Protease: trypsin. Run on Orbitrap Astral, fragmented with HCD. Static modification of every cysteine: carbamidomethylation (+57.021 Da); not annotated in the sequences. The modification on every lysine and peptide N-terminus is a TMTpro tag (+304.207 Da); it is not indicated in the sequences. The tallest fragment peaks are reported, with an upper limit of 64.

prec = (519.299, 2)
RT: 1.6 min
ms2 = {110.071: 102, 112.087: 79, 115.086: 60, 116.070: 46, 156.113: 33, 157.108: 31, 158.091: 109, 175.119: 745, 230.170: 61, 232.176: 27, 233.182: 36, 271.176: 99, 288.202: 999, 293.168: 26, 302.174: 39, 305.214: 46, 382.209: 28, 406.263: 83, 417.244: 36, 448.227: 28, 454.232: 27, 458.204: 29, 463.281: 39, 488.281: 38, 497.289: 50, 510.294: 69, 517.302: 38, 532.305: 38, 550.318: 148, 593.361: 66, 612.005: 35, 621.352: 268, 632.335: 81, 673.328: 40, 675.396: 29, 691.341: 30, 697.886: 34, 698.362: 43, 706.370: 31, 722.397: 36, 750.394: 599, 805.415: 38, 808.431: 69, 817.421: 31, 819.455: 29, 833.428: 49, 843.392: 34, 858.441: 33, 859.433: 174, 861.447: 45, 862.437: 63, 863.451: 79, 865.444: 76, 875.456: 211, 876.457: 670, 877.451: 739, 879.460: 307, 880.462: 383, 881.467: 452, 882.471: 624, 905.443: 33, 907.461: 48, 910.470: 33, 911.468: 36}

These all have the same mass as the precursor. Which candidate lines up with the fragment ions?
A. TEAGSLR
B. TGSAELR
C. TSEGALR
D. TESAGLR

Option B. Matches (b and y ions) = 5 for A, 10 for B, 5 for C and 5 for D.

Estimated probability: 0.85
Other contenders: TGSAEIR, 0.10
Annotation (top candidate): y1 at 175.119, y2 at 288.202, y3 at 417.244, y4 at 488.281, y6 at 632.335, b1 at 406.263, b2 at 463.281, b3 at 550.318, b4 at 621.352, b5 at 750.394, y1-H2O at 157.108, y1-NH3 at 158.091, y2-NH3 at 271.176, b3-H2O at 532.305, a4 at 593.361, a5 at 722.397, precursor-H2O 2+ at 510.294, immonium R-NH3 at 112.087, intact tag at 305.214